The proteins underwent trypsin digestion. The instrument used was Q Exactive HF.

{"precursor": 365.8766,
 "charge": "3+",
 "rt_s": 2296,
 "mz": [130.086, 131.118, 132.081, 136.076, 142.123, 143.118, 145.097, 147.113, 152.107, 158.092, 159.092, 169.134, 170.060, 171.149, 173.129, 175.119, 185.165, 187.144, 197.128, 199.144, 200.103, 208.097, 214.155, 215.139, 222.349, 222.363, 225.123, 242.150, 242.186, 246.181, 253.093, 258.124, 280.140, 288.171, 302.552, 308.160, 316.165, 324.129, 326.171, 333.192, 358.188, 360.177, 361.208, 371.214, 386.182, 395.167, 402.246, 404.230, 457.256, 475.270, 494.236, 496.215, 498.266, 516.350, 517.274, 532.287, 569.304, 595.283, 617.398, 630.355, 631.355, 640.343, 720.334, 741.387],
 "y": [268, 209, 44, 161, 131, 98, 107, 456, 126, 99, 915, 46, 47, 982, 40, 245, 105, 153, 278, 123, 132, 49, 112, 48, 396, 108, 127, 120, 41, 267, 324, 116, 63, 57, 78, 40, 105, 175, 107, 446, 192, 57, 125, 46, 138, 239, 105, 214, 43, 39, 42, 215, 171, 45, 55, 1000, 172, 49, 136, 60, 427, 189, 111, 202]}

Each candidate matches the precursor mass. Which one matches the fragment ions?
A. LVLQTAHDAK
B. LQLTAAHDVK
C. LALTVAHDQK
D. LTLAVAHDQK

Final answer: B, LQLTAAHDVK.

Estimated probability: 0.99
Identified fragments: y1-NH3 = 130.09; y1 = 147.11; a2 = 214.16; b2-NH3 = 225.12; b2 = 242.15; y2 = 246.18; y3 = 361.21; y4 = 498.27; y5 = 569.30; y6 = 640.34; y7 = 741.39